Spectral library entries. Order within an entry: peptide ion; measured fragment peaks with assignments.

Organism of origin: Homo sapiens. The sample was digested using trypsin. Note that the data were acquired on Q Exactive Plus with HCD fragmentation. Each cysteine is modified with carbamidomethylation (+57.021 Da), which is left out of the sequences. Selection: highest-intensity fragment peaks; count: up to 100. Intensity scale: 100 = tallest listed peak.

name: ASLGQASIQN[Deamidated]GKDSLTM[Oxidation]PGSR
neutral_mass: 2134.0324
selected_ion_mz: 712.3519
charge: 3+
mzs: [101.071, 110.072, 115.087, 120.081, 127.087, 129.066, 129.103, 130.087, 131.081, 136.076, 147.076, 147.113, 155.082, 157.061, 159.077, 171.113, 172.108, 173.129, 175.119, 186.088, 201.123, 212.104, 214.082, 218.150, 233.129, 240.098, 254.150, 257.124, 299.171, 310.177, 321.178, 326.148, 329.184, 351.167, 365.221, 416.225, 422.204, 434.260, 439.230, 457.240, 466.241, 499.264, 528.283, 563.259, 582.787, 596.271, 600.309, 608.306, 624.776, 639.778, 640.297, 645.774, 646.267, 650.326, 654.779, 663.328, 663.818, 664.313, 685.363, 695.326, 695.818, 704.336, 721.365, 738.860, 760.871, 772.392, 788.405, 798.448, 800.427, 804.389, 807.911, 828.402, 831.405, 839.907, 849.424, 856.932, 857.436, 863.419, 864.427, 873.399, 874.390, 884.431, 885.451, 886.442, 900.448, 915.445, 923.944, 929.409, 930.412, 931.413, 932.444, 979.453, 1093.484, 1094.482, 1100.574, 1164.565, 1215.594, 1248.543, 1279.596, 1407.655]
intensities: [42.0, 43.8, 22.4, 37.0, 41.2, 17.3, 85.0, 34.6, 24.8, 55.5, 15.4, 56.2, 49.2, 13.7, 35.8, 20.3, 17.9, 68.5, 37.8, 32.4, 41.0, 12.7, 19.5, 25.7, 20.6, 12.9, 71.7, 19.4, 30.5, 37.7, 16.2, 13.7, 20.0, 14.9, 15.4, 100.0, 21.3, 30.5, 21.3, 14.2, 14.3, 16.8, 14.6, 18.8, 28.3, 39.3, 20.3, 13.3, 18.0, 21.5, 43.5, 19.4, 16.2, 15.8, 31.3, 14.2, 24.9, 47.7, 19.6, 20.9, 45.7, 14.4, 28.5, 13.9, 19.6, 20.9, 27.6, 15.7, 27.4, 45.5, 24.5, 13.1, 17.2, 52.4, 12.6, 17.5, 22.9, 13.6, 35.0, 17.1, 13.9, 18.4, 41.2, 26.7, 23.3, 24.4, 14.6, 14.9, 36.8, 40.8, 53.0, 36.7, 21.4, 44.5, 28.1, 27.8, 31.6, 12.8, 41.9, 13.1]
label: ["imm(Q)", null, null, null, null, null, null, null, "a2", null, null, null, null, null, "b2", null, null, null, "y1", null, null, null, null, null, null, null, "b3-H2O", "int(GQA)", "int(LGQ)", null, null, null, "b4", null, null, "y4", null, null, "b5-H2O", "b5", null, "y5-CH4SO", "b6", "y5", "y11^2", null, "y6-CH4SO", "y12-CH4SO^2", null, null, "y12^2", null, null, null, null, null, null, "y6", null, "y13-H2O^2", "y13-NH3^2", "y13^2", null, null, "y14^2", "y15-CH4SO^2", null, null, "y8-CH4SO", "y15^2", "y16-CH4SO^2", null, "y16-NH3^2", "y16^2", null, null, null, null, "y8", null, null, null, null, null, "y18-CH4SO^2", null, "y18-NH3^2", null, null, null, "y18^2", "y9", null, null, "y11-CH4SO", "y11", "y12-CH4SO", null, "y12", "y13"]
Estimated confidence: secure